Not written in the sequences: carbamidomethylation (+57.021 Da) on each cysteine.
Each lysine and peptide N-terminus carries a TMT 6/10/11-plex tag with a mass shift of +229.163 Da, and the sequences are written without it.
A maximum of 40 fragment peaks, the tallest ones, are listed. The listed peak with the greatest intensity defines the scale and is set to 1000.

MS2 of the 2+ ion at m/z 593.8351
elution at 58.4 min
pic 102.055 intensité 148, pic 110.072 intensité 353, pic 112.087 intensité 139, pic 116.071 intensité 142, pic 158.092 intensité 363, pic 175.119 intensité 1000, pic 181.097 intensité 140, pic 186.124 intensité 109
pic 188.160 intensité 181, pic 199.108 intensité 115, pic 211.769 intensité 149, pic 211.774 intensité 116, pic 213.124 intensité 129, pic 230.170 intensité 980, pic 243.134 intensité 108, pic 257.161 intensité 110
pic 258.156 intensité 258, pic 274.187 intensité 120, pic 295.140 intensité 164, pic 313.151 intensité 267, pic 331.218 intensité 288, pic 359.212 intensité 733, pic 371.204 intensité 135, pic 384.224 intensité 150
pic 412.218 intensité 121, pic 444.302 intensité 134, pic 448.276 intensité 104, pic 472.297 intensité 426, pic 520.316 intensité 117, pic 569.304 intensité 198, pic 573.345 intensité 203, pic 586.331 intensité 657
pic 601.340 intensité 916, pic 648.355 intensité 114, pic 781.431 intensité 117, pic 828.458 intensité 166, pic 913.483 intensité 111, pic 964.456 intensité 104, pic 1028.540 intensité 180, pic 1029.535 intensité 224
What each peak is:
175.12,y1
230.17,cleaved tag
601.34,b3
359.21,b1
586.33,y5
472.30,b2
158.09,y1-NH3
331.22,a1
313.15,int. PTN
573.35,a3
569.30,y5-NH3
828.46,y7
295.14,int. PTN-H2O
102.06,E immonium
181.10,int. PT-H2O
112.09,R-NH3 immonium
371.20,y3-NH3
444.30,a2
412.22,int. PTNV
274.19,y2
781.43,b5-H2O
199.11,int. PT
913.48,b6
257.16,y2-NH3
243.13,int. IE
Candidates:
1. EIEPTNVR (almost certain)
PTMs: only the fixed ones; Precursor mass error: +0.0 ppm; Matched intensity: 76%; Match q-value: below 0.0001; Protein: Integrator complex subunit 6 (IntS6, Q9W485); Position in protein: 622-629; Taxon: Drosophila melanogaster; Measured neutral mass: 1185.656 Da; Stretches of unproven order: P4-N6

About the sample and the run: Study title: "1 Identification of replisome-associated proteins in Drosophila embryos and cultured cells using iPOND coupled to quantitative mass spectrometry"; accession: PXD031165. The sample material stems from Drosophila melanogaster. Sample details: material: whole embryos; time: 3-5 h after egg laying (post-MZT); extract: iPOND streptavidin pull-down of EdU-labelled nascent chromatin; multiplexed conditions: EdU pulse and thymidine chase replicates. Peptides were generated by digestion with trypsin. Fragment ions were generated by HCD.